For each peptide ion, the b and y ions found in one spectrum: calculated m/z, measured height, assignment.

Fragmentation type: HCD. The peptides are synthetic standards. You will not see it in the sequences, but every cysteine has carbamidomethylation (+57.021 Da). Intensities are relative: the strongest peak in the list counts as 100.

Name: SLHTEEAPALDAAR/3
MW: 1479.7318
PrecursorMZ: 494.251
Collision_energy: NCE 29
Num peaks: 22
175.119 14 y1
201.123 1 b2
246.156 5 y2
273.156 5 y5(2+)
317.193 45 y3
338.182 18 b3
349.161 5 b6(2+)
357.201 100 y7(2+)
384.680 7 b7(2+)
392.719 3 y8(2+)
432.220 94 y4
433.206 32 b8(2+)
439.230 11 b4
468.725 4 b9(2+)
545.304 94 y5
568.273 14 b5
616.341 83 y6
697.315 50 b6
713.394 64 y7
768.352 85 b7
865.405 3 b8
936.442 22 b9

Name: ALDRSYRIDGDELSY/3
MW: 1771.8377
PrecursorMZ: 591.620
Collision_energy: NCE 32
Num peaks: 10
182.081 100 y1
185.128 1 b2
269.113 52 y2
431.730 3 b7(2+)
456.257 1 b4
545.786 22 b9(2+)
631.810 40 b11(2+)
696.331 74 b12(2+)
752.873 35 b13(2+)
796.389 29 b14(2+)

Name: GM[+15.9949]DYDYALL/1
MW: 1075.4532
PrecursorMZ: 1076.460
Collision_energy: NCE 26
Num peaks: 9
205.064 12 b2
245.186 7 y2
320.091 25 b3
479.286 7 y4
483.154 23 b4
598.181 47 b5
761.245 45 b6
832.282 100 b7
945.366 86 b8